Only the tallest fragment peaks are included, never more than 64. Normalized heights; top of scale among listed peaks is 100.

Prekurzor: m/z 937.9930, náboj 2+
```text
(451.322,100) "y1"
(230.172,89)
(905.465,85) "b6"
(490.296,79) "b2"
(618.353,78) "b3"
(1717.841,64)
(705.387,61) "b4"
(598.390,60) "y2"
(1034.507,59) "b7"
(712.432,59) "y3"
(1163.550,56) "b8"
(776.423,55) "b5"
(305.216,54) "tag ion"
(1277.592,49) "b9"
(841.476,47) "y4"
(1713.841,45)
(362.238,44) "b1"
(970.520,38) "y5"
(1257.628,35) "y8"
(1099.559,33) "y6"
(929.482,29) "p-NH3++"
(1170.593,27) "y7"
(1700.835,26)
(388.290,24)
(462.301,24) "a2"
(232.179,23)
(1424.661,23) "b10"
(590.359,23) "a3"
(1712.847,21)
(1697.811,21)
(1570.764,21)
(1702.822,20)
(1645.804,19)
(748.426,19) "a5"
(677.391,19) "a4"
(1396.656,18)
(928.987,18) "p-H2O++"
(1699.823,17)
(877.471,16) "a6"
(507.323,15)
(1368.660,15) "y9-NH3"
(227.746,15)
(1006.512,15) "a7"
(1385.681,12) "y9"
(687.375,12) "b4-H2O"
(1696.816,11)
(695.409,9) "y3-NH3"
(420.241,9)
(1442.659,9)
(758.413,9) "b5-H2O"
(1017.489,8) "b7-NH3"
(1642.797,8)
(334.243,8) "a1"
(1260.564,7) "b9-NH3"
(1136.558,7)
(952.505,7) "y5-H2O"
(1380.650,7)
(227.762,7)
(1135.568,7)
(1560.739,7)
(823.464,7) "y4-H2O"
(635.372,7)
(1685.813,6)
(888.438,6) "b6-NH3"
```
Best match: (tmtpro)-GQQSAEEENFK(tmtpro) 0.99
Mods: a TMTpro tag on the N-terminus and a TMTpro tag on K11; Theoretical neutral mass: 1873.9667 Da; Backbone bonds with an ion: 10 of 10; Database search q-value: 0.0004; Protein: Mortality factor 4-like protein 2 (MORF4L2, Q15014); Location: 12-22; Neutral mass: 1873.971 Da; Residues the ladder does not order: none

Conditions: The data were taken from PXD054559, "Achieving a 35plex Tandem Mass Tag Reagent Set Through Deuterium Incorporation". Organism: Homo sapiens. Sample conditions: material: cells. The protease here was trypsin. Fragmented using HCD.